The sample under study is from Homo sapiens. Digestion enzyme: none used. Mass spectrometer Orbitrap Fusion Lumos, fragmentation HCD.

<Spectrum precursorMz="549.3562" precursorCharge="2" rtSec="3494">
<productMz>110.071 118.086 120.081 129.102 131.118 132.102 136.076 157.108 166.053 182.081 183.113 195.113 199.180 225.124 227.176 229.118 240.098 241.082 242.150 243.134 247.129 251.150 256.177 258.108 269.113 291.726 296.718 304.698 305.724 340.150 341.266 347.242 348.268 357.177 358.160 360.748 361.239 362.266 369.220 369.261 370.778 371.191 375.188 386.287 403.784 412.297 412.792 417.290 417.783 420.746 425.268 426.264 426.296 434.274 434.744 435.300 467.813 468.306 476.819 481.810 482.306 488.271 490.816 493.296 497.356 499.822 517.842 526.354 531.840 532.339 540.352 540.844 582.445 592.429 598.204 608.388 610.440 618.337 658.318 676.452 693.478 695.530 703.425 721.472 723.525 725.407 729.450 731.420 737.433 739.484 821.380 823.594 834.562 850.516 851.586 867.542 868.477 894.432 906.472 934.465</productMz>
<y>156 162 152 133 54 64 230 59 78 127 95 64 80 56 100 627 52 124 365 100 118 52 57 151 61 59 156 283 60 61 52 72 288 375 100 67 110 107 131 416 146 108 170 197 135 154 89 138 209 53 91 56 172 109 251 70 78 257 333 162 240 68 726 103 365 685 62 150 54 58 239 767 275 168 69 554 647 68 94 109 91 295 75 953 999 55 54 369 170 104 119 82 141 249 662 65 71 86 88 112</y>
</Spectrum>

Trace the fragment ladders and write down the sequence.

The uncharged mass of the precursor at m/z 549.3562 (2+) is 1096.698 Da.

y series, read from the C-terminus, starting from water plus a proton (19.018):
y1 118.086: +99.068 = V
y2 247.129: +129.043 = E
y3 375.188: +128.059 = Q
y4 488.271: +113.083 = L/I
y6 729.450: +241.179 = a mass that would fit K + L/I
Spacing between the final y ion and MH+: 368.26 = an unresolved gap

Start at 1.007 (a proton) and follow the b series from the N-terminus:
b2 256.177: +255.170 = a mass that would fit R + V
b3 369.261: +113.084 = L/I
b4 497.356: +128.095 = K
b5 610.440: +113.084 = L/I
b6 723.525: +113.085 = L/I
b7 851.586: +128.061 = Q
Taking water and the last b ion from MH+ leaves 228.11 = a mass that would fit D + L/I, or E + V, or M + P

Reading, N- to C-terminus: <gap 255.170>LKLLQEV (unresolved stretches are given as masses). Any L could be I.

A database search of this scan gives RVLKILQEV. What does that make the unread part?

RV weighs 255.170, for the gap of 255.170.
Its calculated mass is 1096.697 Da, and the precursor gives 1096.698.

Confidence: 0.99
Peaks accounted for:
118.086 → y1
247.129 → y2
375.188 → y3
488.271 → y4
729.450 → y6
256.177 → b2
369.261 → b3
497.356 → b4
610.440 → b5
305.724 → b5(2+)
723.525 → b6
362.266 → b6(2+)
851.586 → b7
426.296 → b7(2+)
490.816 → b8(2+)
229.118 → y2-18
357.177 → y3-18
358.160 → y3-17
592.429 → b5-18
296.718 → b5-18(2+)
834.562 → b7-17
417.290 → b7-18(2+)
417.783 → b7-17(2+)
481.810 → b8-18(2+)
482.306 → b8-17(2+)
341.266 → a3
582.445 → a5
695.530 → a6
823.594 → a7
540.352 → parent-18(2+)
540.844 → parent-17(2+)
199.180 → internal IL-28
227.176 → internal IL
240.098 → internal QE-18
242.150 → internal LQ
258.108 → internal QE
371.191 → internal LQE